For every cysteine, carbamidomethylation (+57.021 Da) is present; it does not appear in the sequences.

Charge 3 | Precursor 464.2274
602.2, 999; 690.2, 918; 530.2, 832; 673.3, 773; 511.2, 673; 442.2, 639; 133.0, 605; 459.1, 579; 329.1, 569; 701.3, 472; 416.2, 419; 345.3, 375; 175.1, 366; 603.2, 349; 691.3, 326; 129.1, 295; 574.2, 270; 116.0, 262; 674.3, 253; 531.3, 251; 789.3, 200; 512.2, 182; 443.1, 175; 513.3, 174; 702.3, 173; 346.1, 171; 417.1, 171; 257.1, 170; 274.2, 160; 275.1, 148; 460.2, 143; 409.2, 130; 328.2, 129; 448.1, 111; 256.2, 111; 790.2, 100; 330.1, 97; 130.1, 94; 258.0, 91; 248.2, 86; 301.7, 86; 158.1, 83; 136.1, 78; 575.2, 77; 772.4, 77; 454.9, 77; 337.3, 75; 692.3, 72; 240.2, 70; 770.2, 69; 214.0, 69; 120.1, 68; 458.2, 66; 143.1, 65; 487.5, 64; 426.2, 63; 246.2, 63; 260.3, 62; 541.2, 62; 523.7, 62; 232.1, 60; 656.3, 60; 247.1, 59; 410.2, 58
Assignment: RGDLCVCNAAVR - firm
Mods: only the fixed ones; Calculated mass: 1389.6605 Da; Precursor mass error: -0.1 ppm; Share of listed intensity explained: 58%; Cleavages seen: 10 of 11; Observed mass: 1389.660 Da; Residues the ladder does not order: R1-G2
Annotation:
602.2, 999 (b5); 690.2, 918 (y6); 530.2, 832 (y5); 673.3, 773 (?); 511.2, 673 (?); 442.2, 639 (b4); 133.0, 605 (?); 459.1, 579 (?); 329.1, 569 (b3); 701.3, 472 (b6); 416.2, 419 (y4); 345.3, 375 (y3); 175.1, 366 (y1); 603.2, 349 (b5 M+1); 691.3, 326 (y6 M+1); 129.1, 295 (a1); 574.2, 270 (a5); 116.0, 262 (?); 674.3, 253 (?); 531.3, 251 (y5 M+1); 789.3, 200 (y7); 512.2, 182 (?); 443.1, 175 (b4 M+1); 513.3, 174 (?); 702.3, 173 (b6 M+1); 346.1, 171 (?); 417.1, 171 (?); 257.1, 170 (y2-17); 274.2, 160 (y2); 275.1, 148 (?); 460.2, 143 (?); 409.2, 130 (?); 328.2, 129 (y3-17); 448.1, 111 (?); 256.2, 111 (y2-18); 790.2, 100 (y7 M+1); 330.1, 97 (?); 130.1, 94 (?); 258.0, 91 (?); 248.2, 86 (?); 301.7, 86 (b5^2); 158.1, 83 (?); 136.1, 78 (?); 575.2, 77 (?); 772.4, 77 (y7-17); 454.9, 77 (?); 337.3, 75 (?); 692.3, 72 (?); 240.2, 70 (?); 770.2, 69 (?); 214.0, 69 (b2); 120.1, 68 (?); 458.2, 66 (?); 143.1, 65 (?); 487.5, 64 (?); 426.2, 63 (?); 246.2, 63 (?); 260.3, 62 (?); 541.2, 62 (?); 523.7, 62 (b9^2); 232.1, 60 (?); 656.3, 60 (?); 247.1, 59 (?); 410.2, 58 (?)

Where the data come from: The sample material stems from Plasmodium berghei anka. Recorded for this sample: strain: ANKA. Low-resolution MS/MS; allow 0.5 m/z on fragment masses.